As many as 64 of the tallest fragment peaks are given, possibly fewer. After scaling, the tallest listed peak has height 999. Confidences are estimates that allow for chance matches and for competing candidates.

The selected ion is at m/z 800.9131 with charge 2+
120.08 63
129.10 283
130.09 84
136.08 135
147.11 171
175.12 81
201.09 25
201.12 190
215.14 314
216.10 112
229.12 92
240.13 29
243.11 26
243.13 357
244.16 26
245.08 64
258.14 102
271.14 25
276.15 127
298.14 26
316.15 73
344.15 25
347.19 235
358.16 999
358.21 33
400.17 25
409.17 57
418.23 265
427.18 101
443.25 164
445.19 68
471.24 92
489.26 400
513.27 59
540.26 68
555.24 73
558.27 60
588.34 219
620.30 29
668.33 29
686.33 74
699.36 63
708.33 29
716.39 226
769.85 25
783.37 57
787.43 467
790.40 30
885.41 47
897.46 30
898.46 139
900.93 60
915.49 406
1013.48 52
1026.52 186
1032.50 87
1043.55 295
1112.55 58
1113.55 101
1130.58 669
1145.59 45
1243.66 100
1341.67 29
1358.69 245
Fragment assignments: 129.10: y1-H2O+, 130.09: y1-NH3+, 147.11: y1+, 201.09: internal-AE, 201.12: internal-LS, 215.14: a2+, 216.10: internal-SQ, 229.12: internal-DL, 243.13: b2+, 245.08: internal-ED, 258.14: y2-H2O+, 276.15: y2+, 298.14: internal-DLS-H2O, 316.15: internal-DLS, 344.15: internal-SQQ, 347.19: y3+, 358.16: b3+, 418.23: y4+, 443.25: a4+, 445.19: internal-EDLS, 471.24: b4+, 489.26: y5+, 513.27: y10-H2O++, 540.26: b5-H2O+, 558.27: b5+, 588.34: y6+, 668.33: b6-H2O+, 686.33: b6+, 699.36: y7-NH3+, 716.39: y7+, 787.43: y8+, 898.46: y9-NH3+, 915.49: y9+, 1013.48: b9+, 1026.52: y10-NH3+, 1043.55: y10+, 1112.55: b10+, 1113.55: y11-NH3+, 1130.58: y11+, 1243.66: y12+, 1341.67: y13-NH3+, 1358.69: y13+
Peptide: IEDLSQQAQVAAAEK
Chance of being right: 99%
Other contenders: n/a
PTMs: none
Monoisotopic mass: 1599.8104 Da
Precursor mass error: +0.8 ppm
Protein match: NAC-A/B domain-containing protein (100114855, A0A7M7G9L8)
Residues: 123-137
Taxon: Nasonia vitripennis
Neutral mass: 1599.812 Da

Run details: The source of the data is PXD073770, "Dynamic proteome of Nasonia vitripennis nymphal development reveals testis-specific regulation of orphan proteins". Organism(s): Nasonia vitripennis. Digestion of the proteins employed trypsin. Measured on Q Exactive HF.